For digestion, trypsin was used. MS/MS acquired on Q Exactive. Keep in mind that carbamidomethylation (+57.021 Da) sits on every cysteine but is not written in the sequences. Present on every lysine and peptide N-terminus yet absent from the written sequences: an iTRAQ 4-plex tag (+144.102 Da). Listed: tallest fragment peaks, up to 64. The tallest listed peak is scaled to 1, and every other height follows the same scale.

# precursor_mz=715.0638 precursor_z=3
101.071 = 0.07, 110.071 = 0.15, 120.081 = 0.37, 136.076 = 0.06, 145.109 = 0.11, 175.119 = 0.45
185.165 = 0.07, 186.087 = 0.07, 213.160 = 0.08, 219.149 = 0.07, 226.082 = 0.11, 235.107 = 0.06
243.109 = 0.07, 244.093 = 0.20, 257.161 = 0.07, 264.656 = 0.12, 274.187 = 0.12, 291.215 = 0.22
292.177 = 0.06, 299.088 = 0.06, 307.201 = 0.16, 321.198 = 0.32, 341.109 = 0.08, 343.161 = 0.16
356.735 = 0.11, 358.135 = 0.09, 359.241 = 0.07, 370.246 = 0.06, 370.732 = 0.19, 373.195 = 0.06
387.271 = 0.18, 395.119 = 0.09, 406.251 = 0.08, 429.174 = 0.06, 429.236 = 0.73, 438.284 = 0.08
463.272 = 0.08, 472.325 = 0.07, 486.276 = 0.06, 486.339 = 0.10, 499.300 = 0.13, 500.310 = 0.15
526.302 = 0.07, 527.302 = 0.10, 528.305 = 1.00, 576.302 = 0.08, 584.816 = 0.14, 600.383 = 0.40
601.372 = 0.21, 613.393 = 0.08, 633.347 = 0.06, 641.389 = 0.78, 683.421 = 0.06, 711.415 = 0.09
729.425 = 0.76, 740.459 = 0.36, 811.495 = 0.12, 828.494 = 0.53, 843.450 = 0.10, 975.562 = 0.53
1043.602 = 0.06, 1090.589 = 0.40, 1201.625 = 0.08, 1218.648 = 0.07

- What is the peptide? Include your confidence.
  FHVLVANQDFVENVLVR 0.99

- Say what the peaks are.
  101.071 -> imm. Q, 110.071 -> imm. H, 120.081 -> imm. F, 145.109 -> intact tag, 175.119 -> y1, 185.165 -> VL-CO internal, 186.087 -> AN internal, 213.160 -> VL internal, 243.109 -> NQ internal, 244.093 -> QD internal, 257.161 -> y2-NH3, 264.656 -> b3 2+, 274.187 -> y2, 292.177 -> b1, 321.198 -> b4 2+, 343.161 -> VEN internal, 358.135 -> NQD internal, 370.246 -> y3-NH3, 370.732 -> b5 2+, 387.271 -> y3, 406.251 -> b6 2+, 429.174 -> ANQD internal, 429.236 -> b2, 463.272 -> b7 2+, 486.339 -> y4, 500.310 -> a3, 527.302 -> b8 2+, 528.305 -> b3, 576.302 -> b9-NH3 2+, 584.816 -> b9 2+, 600.383 -> y5, 613.393 -> a4, 641.389 -> b4, 711.415 -> y6-H2O, 729.425 -> y6, 740.459 -> b5, 811.495 -> b6, 828.494 -> y7, 975.562 -> y8, 1090.589 -> y9, 1201.625 -> y10-NH3, 1218.648 -> y10

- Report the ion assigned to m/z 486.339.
  The peak at m/z 486.339 is the ion y4, which here means the last 4 residues (VLVR), charge 1+.

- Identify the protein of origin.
  Target of Myb1 membrane trafficking protein (Tom1, O88746), residues 85 to 101.